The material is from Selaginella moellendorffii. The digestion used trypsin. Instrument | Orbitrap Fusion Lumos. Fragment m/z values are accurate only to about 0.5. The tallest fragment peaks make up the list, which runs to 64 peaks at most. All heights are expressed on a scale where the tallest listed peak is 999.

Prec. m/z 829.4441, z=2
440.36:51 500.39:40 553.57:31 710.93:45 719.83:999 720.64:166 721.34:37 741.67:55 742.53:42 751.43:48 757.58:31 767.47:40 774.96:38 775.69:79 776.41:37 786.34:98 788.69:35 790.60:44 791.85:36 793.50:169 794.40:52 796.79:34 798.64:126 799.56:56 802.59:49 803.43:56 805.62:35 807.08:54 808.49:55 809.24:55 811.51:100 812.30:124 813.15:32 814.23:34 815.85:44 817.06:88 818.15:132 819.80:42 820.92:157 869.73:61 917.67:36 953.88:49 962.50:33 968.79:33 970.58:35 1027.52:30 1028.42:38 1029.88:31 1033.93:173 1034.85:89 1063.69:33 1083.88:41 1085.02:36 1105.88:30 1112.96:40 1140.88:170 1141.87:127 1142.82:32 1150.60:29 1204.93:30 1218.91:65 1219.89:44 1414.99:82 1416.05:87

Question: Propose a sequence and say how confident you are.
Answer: GYPSIGDVQSTLPVPK
Estimated confidence: 99%

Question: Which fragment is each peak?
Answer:
  440.36 y4
  500.39 b5-18
  553.57 y5
  719.83 y14^2
  741.67 y7
  820.92 precursor-18^2
  869.73 y8
  917.67 b9
  968.79 y9
  1083.88 y10
  1140.88 y11
  1141.87 y11 M+1
  1218.91 b12
  1219.89 b12 M+1
  1414.99 b14
  1416.05 b14 M+1

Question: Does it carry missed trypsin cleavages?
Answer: Count: 0.

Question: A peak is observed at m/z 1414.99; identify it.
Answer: Identity of m/z 1414.99: b14 - the first 14 residues (GYPSIGDVQSTLPV), charge 1+.

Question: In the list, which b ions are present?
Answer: b9, b12 and b14.